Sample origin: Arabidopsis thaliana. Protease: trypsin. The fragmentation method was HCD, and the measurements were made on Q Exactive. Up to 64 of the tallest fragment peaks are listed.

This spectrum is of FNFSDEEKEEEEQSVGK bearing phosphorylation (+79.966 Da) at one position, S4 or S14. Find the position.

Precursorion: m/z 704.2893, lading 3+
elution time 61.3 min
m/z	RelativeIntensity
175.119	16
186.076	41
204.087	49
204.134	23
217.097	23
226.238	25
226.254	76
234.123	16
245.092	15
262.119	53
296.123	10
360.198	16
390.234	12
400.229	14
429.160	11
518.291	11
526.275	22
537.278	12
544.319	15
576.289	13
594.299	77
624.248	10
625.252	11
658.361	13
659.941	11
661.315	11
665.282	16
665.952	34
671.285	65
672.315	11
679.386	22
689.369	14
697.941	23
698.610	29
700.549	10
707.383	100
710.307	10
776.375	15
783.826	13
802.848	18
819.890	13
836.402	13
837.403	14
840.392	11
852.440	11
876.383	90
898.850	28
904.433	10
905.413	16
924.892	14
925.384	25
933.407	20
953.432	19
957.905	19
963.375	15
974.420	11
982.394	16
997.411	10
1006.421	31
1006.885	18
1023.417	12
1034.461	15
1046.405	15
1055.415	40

Modification site S4, peptide FNFS[Phospho]DEEKEEEEQSVGK. Supporting ion data: y7 at 776.375, y8 at 905.413 and y9 at 1034.461. Fit: S4, not S14.

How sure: 99%
Explained peaks: 876.38 (y15-H3PO4^2), 262.12 (b2), 698.61 (precursor-NH3^3), 204.13 (y2), 933.41 (y16-H3PO4^2), 802.85 (y14-H3PO4^2), 982.39 (y16^2), 905.41 (y8), 234.12 (a2), 776.38 (y7), 1034.46 (y9), 245.09 (b2-NH3), 390.23 (y4), 518.29 (y5)